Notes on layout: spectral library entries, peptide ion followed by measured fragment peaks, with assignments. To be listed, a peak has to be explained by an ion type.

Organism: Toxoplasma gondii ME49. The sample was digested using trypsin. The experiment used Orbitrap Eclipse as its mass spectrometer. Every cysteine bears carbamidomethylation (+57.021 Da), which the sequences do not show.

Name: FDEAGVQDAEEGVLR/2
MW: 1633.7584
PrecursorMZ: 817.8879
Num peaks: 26
120.080 22 immonium F
129.102 8 internal-GV-CO
157.097 5 internal-GV
175.119 11 y1
217.082 14 internal-DE-CO
235.108 15 a2
245.077 7 internal-DE
258.110 5 internal-EAG
263.103 35 b2
288.203 8 y2
316.115 12 internal-DEA
373.137 14 internal-DEAG
392.148 13 b3
444.294 14 y4
520.207 9 b5
573.338 20 y5
702.379 15 y6
773.416 32 y7
888.444 57 y8
998.490 12 y9-H2O
999.475 29 y9-NH3
1016.502 100 y9
1115.565 59 y10
1172.593 79 y11
1243.628 35 y12
1372.677 6 y13
Estimated confidence: 99%

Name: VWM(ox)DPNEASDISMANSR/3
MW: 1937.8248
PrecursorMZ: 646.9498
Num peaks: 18
175.119 13 y1
191.085 6 internal-SM-CO
201.123 13 internal-IS
219.080 15 internal-SM
229.119 8 internal-DI
286.155 7 b2
341.145 14 internal-PNE
376.191 7 y3
447.232 26 y4
548.223 11 b4
578.271 22 y5
665.305 100 y6
759.308 11 b6
778.388 21 y7
893.412 17 y8
980.448 25 y9
1051.490 10 y10
1161.449 18 b10
Estimated confidence: 99%

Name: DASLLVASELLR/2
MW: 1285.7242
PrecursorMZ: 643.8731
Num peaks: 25
143.117 12 internal-VA-CO
159.076 9 a2
171.113 10 internal-VA
173.128 9 internal-SL-CO
175.119 9 y1
187.071 11 b2
199.180 11 internal-LL-CO
201.122 10 internal-SL
227.176 6 internal-LL
256.093 27 b3-H2O
274.103 25 b3
284.197 4 internal-LVA
288.203 6 y2
369.178 29 b4-H2O
387.188 16 b4
401.288 4 y3
482.265 12 b5-H2O
500.273 11 b5
530.330 6 y4
617.362 25 y5
688.401 78 y6
787.469 100 y7
900.553 76 y8
1013.635 13 y9
1100.678 5 y10
Estimated confidence: 99%

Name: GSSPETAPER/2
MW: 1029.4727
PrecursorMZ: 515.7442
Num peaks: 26
145.060 2 b2
157.096 4 internal-SP-CO
167.081 2 internal-SP-H2O
175.118 8 y1
185.092 6 internal-SP
199.107 10 internal-PE-CO
214.082 15 b3-H2O
227.102 14 internal-PE
296.124 11 internal-SPE-H2O
314.134 2 internal-SPE
328.150 4 internal-PET
384.188 3 y3-NH3
391.195 21 y7-H2O^2
399.191 3 internal-PETA
400.201 100 y7^2
401.215 25 y3
434.712 26 y8-H2O^2
443.717 12 y8^2
472.251 22 y4
506.743 4 parent-H2O^2
573.299 65 y5
684.332 6 y6-H2O
702.342 36 y6
781.378 2 y7-H2O
799.395 55 y7
886.428 7 y8
Estimated confidence: 99%

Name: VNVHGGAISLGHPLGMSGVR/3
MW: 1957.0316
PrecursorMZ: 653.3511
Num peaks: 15
110.071 40 immonium H
158.091 6 y1-NH3
175.119 13 y1
214.118 22 b2
408.724 13 y8^2
549.295 27 y17^3
606.301 20 y6
719.386 9 y7
726.388 8 y15^2
754.907 31 y16^2
816.442 100 y8
823.430 27 y17^2
1005.555 22 b11
1010.533 12 y10
1210.633 12 y12
Estimated confidence: 99%